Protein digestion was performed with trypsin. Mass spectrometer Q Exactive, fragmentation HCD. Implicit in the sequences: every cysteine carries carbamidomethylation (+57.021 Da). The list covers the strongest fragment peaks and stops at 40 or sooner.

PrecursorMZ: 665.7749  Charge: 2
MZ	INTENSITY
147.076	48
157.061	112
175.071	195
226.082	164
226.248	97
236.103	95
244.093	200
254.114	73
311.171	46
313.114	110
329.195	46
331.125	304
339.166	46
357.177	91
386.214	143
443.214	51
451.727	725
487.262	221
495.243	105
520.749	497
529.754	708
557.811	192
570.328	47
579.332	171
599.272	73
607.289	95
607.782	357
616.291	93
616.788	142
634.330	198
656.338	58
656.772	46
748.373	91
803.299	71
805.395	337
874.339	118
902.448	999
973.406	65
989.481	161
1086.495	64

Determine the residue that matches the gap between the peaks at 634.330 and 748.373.
The gap is 114.043, which matches asparagine (N), residue mass 114.043.

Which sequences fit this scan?
#1 SSS[+79.9663]SPGNFTGGPR (confidence 90%)

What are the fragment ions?
y3 329.195, y4 386.214, y5 487.262, y6 634.330, y7 748.373, y8 805.395, y9 902.448, y9(2+) 451.727, y10 989.481, y10(2+) 495.243, b2 175.071, y9-17(2+) 443.214, y11-98(2+) 529.754, b2-18 157.061, b3-98 244.093, b4-98 331.125, a2 147.076, parent-98(2+) 616.788, parent-18(2+) 656.772